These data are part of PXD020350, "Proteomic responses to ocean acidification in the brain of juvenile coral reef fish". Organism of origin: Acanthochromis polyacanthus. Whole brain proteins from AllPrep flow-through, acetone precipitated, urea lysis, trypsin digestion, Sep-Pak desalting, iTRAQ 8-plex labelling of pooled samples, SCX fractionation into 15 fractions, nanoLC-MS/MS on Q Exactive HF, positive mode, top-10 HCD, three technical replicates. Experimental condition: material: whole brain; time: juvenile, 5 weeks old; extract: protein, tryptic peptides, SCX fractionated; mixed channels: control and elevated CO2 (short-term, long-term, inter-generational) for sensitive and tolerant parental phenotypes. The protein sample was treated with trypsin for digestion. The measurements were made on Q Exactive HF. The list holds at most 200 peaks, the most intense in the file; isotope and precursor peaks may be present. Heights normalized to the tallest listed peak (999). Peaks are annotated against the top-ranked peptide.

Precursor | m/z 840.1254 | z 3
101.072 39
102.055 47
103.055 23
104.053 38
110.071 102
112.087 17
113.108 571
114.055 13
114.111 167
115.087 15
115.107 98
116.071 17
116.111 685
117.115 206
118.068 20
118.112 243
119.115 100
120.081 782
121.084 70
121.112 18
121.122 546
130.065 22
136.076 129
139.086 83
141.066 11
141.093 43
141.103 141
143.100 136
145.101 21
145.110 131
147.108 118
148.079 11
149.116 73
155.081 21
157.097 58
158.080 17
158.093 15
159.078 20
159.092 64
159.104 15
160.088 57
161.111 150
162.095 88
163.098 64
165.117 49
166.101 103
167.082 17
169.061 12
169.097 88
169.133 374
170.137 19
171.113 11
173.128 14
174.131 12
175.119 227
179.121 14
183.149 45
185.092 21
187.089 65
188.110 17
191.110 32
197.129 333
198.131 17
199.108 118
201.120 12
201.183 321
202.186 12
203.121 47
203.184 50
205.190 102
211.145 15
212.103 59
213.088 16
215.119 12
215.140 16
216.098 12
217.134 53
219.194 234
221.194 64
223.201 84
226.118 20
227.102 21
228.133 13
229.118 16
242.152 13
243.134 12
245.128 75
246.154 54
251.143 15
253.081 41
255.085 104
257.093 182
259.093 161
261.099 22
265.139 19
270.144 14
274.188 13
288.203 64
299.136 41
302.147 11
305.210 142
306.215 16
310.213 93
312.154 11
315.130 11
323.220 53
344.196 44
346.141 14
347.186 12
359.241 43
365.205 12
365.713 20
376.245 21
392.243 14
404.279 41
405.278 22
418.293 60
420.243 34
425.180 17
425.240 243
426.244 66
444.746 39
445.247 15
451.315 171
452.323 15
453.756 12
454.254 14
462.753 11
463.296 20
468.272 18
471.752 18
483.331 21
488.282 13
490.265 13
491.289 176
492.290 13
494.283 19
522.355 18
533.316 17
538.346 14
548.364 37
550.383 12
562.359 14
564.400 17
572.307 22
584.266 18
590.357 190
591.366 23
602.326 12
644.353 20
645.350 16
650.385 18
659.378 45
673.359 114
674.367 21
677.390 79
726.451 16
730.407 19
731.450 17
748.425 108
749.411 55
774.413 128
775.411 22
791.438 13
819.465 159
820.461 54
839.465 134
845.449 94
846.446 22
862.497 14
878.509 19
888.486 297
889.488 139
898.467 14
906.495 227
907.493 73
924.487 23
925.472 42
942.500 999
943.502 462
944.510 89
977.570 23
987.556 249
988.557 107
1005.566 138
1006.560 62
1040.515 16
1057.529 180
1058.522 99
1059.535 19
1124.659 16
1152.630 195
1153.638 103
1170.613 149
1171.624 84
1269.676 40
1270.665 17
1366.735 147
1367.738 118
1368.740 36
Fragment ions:
175.12,y1
246.15,y2
359.24,y3
488.28,y4
673.36,y6
774.41,y7
845.45,y8
942.50,y9
471.75,y9^2
1057.53,y10
1170.61,y11
1269.68,y12
1366.74,y13
491.29,b1
590.36,b2
677.39,b3
748.43,b4
819.47,b5
906.50,b6
1005.57,b7
1152.63,b8
158.09,y1-NH3
924.49,y9-H2O
925.47,y9-NH3
462.75,y9-H2O^2
1040.52,y10-NH3
659.38,b3-H2O
730.41,b4-H2O
888.49,b6-H2O
987.56,b7-H2O
463.30,a1
562.36,a2
977.57,a7
141.07,int(SA-H2O)
141.10,int(PA-CO)
159.08,int(SA)
169.10,int(PA)
169.13,int(PV-CO)
185.09,int(DP-CO)
197.13,int(PV)
213.09,int(DP)
215.14,int(EI-CO)
217.13,int(FP-CO)
229.12,int(LD)
243.13,int(EI)
245.13,int(FP)
270.14,int(PAT)
310.21,int(PVL)
315.13,int(GQE)
344.20,int(VFP)
425.24,int(PVLD)
584.27,int(PATGQE)
101.07,imm(Q)
102.06,imm(E)
112.09,imm(R-NH3)
159.09,imm(W)
305.21,cleaved tag
113.11,tag reporter
114.11,tag reporter
115.11,tag reporter
116.11,tag reporter
117.12,tag reporter
118.11,tag reporter
119.12,tag reporter
121.11,tag reporter
121.12,tag reporter
170.14,int(PV-CO) 13C
198.13,int(PV) 13C
306.22,cleaved tag 13C
426.24,int(PVLD) 13C
492.29,b1 13C
591.37,b2 13C
674.37,y6 13C
775.41,y7 13C
846.45,y8 13C
889.49,b6-H2O 13C
907.49,b6 13C
943.50,y9 13C
944.51,y9 13C2
988.56,b7-H2O 13C
1153.64,b8 13C
1171.62,y11 13C
1367.74,y13 13C
1368.74,y13 13C2
Ranking: {"(+304.21)-WVSAASVFPVLDPATGQEIAR": 0.99}
PTMs: an iTRAQ 8-plex tag on the N-terminus | Cleavages seen: 19 of 20 | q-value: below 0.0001 | Source protein: Succinate-semialdehyde dehydrogenase (A0A3Q1EYE5) | Organism: Acanthochromis polyacanthus | Precursor neutral mass: 2517.354 Da